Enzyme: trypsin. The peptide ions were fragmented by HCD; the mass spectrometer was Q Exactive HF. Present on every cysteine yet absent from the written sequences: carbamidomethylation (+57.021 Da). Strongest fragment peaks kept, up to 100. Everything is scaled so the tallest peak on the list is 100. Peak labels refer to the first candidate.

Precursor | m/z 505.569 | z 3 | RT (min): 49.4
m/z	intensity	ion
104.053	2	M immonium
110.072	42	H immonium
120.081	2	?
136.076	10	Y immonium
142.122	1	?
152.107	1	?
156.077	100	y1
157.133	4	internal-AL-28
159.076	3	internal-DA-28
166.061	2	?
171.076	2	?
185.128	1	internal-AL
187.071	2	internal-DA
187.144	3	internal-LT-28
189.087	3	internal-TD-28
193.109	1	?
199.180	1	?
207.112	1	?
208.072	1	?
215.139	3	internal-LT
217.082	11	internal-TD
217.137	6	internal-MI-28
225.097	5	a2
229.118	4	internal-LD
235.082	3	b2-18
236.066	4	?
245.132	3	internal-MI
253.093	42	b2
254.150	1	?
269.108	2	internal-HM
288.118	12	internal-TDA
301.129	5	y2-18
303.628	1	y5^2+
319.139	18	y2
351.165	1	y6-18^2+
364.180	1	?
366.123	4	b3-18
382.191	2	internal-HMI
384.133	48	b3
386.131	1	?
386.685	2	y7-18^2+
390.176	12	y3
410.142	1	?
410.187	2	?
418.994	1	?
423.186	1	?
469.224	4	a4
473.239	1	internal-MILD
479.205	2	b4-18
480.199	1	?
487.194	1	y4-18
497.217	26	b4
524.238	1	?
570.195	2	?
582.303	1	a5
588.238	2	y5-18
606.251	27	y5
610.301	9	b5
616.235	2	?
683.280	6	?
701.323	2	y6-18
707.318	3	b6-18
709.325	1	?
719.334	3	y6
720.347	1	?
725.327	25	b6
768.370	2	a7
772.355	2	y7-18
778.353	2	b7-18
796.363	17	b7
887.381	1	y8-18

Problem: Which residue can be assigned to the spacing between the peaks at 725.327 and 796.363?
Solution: Taking the difference yields 71.036, in agreement with alanine (A), residue mass 71.037.

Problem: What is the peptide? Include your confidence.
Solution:
* DHMILDALTDAYH (confident)

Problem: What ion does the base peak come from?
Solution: m/z: 156.077 | Ion: y1 | Description: the last residue (H), charge 1+